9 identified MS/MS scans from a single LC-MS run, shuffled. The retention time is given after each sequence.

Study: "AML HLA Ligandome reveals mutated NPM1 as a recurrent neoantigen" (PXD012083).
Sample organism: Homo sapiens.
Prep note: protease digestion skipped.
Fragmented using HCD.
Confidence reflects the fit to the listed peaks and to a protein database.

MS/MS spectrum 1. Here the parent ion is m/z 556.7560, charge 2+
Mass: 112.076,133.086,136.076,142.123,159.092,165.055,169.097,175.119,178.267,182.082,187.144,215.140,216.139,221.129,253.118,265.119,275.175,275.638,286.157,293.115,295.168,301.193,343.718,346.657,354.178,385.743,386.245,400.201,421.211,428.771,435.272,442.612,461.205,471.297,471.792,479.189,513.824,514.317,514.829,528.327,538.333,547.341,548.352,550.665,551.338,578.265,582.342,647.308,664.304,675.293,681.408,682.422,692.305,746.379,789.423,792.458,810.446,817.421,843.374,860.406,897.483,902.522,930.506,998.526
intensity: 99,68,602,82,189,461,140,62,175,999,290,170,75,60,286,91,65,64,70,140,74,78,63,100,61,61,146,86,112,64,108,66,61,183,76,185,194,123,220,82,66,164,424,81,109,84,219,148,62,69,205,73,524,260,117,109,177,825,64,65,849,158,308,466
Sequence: YEWVNPAAY (very strong, 99%)
What each peak is: 182.082 (y1), 253.118 (y2), 421.211 (y4), 293.115 (b2), 479.189 (b3), 578.265 (b4), 692.305 (b5), 860.406 (b7), 843.374 (b7-NH3), 265.119 (a2), 354.178 (NPAA internal), 400.201 (WVN internal), 136.076 (imm Y), 159.092 (imm W)
Recorded at 86.2 min

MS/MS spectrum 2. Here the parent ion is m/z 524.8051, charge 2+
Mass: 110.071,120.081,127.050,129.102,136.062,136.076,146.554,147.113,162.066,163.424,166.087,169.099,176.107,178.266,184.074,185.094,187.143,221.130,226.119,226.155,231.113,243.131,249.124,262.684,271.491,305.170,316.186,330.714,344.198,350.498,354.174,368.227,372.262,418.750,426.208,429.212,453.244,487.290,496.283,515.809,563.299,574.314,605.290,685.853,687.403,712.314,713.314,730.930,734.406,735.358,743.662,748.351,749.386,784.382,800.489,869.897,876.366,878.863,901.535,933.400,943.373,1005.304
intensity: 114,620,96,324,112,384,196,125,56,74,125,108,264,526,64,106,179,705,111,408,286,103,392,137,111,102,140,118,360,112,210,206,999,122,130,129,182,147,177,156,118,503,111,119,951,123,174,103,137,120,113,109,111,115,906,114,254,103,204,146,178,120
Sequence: FTILSDPKK (very strong, 99%)
What each peak is: 147.113 (y1), 372.262 (y3), 487.290 (y4), 574.314 (y5), 687.403 (y6), 800.489 (y7), 901.535 (y8), 249.124 (b2), 129.102 (y1-H2O), 231.113 (b2-H2O), 344.198 (b3-H2O), 221.130 (a2), 226.155 (PK internal), 120.081 (imm F)
Recorded at 49.7 min

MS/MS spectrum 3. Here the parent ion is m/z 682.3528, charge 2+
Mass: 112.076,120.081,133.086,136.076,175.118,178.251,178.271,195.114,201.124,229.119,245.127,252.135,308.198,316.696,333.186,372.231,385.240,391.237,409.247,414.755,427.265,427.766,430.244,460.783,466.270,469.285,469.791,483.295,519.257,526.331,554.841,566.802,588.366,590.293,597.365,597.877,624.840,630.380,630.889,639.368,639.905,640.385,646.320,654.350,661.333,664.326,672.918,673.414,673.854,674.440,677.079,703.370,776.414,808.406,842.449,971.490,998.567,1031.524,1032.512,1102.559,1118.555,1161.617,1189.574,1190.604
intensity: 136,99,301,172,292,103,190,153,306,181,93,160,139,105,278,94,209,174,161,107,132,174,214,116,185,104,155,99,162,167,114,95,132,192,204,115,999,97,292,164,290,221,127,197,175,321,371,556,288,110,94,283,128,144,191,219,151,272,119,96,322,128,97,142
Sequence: DIFERIAGEASR (very strong, 99%)
What each peak is: 175.118 (y1), 333.186 (y3), 519.257 (y5), 590.293 (y6), 703.370 (y7), 430.244 (y8^2), 624.840 (y11^2), 229.119 (b2), 661.333 (b5), 1031.524 (b9), 1102.559 (b10), 1189.574 (b11), 245.127 (y2-NH3), 842.449 (y8-NH3), 971.490 (y9-NH3), 1118.555 (y10-NH3), 201.124 (a2), 120.081 (imm F)
Recorded at 75.0 min

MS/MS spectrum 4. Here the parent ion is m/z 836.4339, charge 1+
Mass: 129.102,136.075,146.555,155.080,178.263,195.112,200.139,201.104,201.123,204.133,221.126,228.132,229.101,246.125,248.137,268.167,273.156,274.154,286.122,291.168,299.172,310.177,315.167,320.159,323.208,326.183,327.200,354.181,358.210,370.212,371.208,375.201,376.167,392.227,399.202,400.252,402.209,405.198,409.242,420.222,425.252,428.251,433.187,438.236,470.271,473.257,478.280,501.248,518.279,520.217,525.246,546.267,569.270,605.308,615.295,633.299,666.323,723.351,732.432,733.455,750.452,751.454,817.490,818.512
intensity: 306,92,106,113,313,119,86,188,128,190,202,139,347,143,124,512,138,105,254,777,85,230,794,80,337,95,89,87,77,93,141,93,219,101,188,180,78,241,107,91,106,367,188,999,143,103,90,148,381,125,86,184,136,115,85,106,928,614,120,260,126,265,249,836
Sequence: LGPMFSGK (very strong, 99%)
What each peak is: 204.133 (y2), 291.168 (y3), 438.236 (y4), 569.270 (y5), 666.323 (y6), 723.351 (y7), 268.167 (b3), 399.202 (b4), 546.267 (b5), 633.299 (b6), 129.102 (y1-H2O), 273.156 (y3-H2O), 420.222 (y4-H2O), 615.295 (b6-H2O), 371.208 (a4), 518.279 (a5), 605.308 (a6), 286.122 (GPM internal), 376.167 (PMF internal), 433.187 (GPMF internal), 520.217 (PMFSG internal)
Recorded at 67.5 min

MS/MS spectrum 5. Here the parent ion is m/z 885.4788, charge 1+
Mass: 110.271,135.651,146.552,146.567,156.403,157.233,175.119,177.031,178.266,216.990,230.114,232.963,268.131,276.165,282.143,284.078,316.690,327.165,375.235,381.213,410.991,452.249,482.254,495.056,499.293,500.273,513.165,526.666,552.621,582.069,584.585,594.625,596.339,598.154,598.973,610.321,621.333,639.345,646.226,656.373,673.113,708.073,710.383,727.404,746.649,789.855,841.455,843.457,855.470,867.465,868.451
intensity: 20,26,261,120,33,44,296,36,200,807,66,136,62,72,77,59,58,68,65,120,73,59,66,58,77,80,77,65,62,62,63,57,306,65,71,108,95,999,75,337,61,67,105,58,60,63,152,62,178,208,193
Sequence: SAAPPSVTR (strong, 90%)
What each peak is: 175.119 (y1), 276.165 (y2), 375.235 (y3), 656.373 (y6), 727.404 (y7), 230.114 (b3), 327.165 (b4), 610.321 (b7), 639.345 (y6-NH3), 710.383 (y7-NH3), 867.465 (p-H2O), 868.451 (p-NH3), 282.143 (PPS internal), 381.213 (PPSV internal)
Recorded at 25.3 min

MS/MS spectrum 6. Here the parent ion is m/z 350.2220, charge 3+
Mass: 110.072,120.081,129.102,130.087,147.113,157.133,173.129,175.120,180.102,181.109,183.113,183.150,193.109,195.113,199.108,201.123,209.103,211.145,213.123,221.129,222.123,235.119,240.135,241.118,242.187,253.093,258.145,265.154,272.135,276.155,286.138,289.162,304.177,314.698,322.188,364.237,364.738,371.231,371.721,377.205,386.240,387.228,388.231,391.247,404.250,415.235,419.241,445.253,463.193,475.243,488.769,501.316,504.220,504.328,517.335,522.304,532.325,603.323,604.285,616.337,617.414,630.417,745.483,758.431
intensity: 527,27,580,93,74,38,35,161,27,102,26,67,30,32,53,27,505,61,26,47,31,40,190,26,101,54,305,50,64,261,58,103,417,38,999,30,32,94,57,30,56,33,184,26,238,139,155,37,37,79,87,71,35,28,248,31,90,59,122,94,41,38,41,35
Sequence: HAIPIIKEK (very strong, 99%)
What each peak is: 147.113 (y1), 276.155 (y2), 404.250 (y3), 517.335 (y4), 630.417 (y5), 364.237 (y6^2), 209.103 (b2), 322.188 (b3), 419.241 (b4), 532.325 (b5), 129.102 (y1-H2O), 130.087 (y1-NH3), 258.145 (y2-H2O), 386.240 (y3-H2O), 387.228 (y3-NH3), 304.177 (b3-H2O), 181.109 (a2), 391.247 (a4), 504.328 (a5), 183.150 (IP-CO internal), 211.145 (IP internal), 242.187 (IK internal), 371.231 (IKE internal), 110.072 (imm H)
Recorded at 32.7 min

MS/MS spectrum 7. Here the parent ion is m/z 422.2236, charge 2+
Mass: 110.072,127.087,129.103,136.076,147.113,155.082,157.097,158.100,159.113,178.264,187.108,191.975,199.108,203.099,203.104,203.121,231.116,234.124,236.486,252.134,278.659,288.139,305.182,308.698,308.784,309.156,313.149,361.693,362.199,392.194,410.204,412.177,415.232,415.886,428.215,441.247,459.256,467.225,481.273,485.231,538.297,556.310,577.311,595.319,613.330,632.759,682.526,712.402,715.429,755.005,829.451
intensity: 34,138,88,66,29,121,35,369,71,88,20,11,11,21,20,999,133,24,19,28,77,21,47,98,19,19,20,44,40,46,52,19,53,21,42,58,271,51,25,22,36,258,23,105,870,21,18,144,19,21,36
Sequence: MVGPPGTGK (very strong, 99%)
What each peak is: 147.113 (y1), 305.182 (y3), 362.199 (y4), 459.256 (y5), 556.310 (y6), 278.659 (y6^2), 613.330 (y7), 712.402 (y8), 231.116 (b2), 288.139 (b3), 129.103 (y1-H2O), 187.108 (y2-NH3), 441.247 (y5-H2O), 538.297 (y6-H2O), 595.319 (y7-H2O), 203.121 (a2), 127.087 (GP-CO internal), 155.082 (GP internal), 157.097 (VG internal), 252.134 (GPP internal), 309.156 (GPPG internal), 313.149 (PGTG internal), 410.204 (PPGTG internal)
Recorded at 30.7 min

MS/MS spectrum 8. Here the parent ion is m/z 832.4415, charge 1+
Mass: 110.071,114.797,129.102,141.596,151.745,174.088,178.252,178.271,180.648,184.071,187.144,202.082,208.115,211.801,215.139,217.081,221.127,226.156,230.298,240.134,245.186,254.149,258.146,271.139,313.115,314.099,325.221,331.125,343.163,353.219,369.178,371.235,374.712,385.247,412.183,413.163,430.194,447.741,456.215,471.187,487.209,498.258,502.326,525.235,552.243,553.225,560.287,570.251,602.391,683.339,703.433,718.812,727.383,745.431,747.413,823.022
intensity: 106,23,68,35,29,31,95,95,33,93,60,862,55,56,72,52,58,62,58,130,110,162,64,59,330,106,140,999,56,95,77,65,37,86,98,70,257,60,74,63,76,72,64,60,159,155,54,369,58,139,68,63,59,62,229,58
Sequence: NSEVGTIL (very strong, 98%)
What each peak is: 245.186 (y2), 502.326 (y5), 202.082 (b2), 331.125 (b3), 430.194 (b4), 385.247 (y4-H2O), 412.183 (b4-H2O), 413.163 (b4-NH3), 570.251 (b6-H2O), 683.339 (b7-H2O), 174.088 (a2), 187.144 (TI-CO internal), 215.139 (TI internal), 217.081 (SE internal), 240.134 (VGT-H2O internal), 258.146 (VGT internal)
Recorded at 67.8 min

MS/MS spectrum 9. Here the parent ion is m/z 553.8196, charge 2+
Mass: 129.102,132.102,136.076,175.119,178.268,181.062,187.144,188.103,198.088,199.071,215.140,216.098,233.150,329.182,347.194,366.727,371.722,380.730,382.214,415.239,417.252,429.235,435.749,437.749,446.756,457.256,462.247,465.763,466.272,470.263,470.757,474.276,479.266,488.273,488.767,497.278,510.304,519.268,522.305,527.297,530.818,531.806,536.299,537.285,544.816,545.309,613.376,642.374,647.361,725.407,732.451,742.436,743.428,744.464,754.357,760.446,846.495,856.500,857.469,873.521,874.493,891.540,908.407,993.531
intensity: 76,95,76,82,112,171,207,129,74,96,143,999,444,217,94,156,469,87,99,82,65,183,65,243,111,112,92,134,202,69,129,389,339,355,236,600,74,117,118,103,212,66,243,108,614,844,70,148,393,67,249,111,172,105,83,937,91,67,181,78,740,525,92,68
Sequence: SQFRKINTL (very strong, 99%)
What each peak is: 132.102 (y1), 233.150 (y2), 347.194 (y3), 891.540 (y7), 510.304 (y8^2), 216.098 (b2), 519.268 (b4), 647.361 (b5), 760.446 (b6), 380.730 (b6^2), 874.493 (b7), 437.749 (b7^2), 488.273 (b8^2), 215.140 (y2-H2O), 329.182 (y3-H2O), 198.088 (b2-H2O), 199.071 (b2-NH3), 742.436 (b6-H2O), 371.722 (b6-H2O^2), 857.469 (b7-NH3), 429.235 (b7-NH3^2), 479.266 (b8-H2O^2), 188.103 (a2), 732.451 (a6), 846.495 (a7), 544.816 (p-H2O^2), 545.309 (p-NH3^2)
Recorded at 44.1 min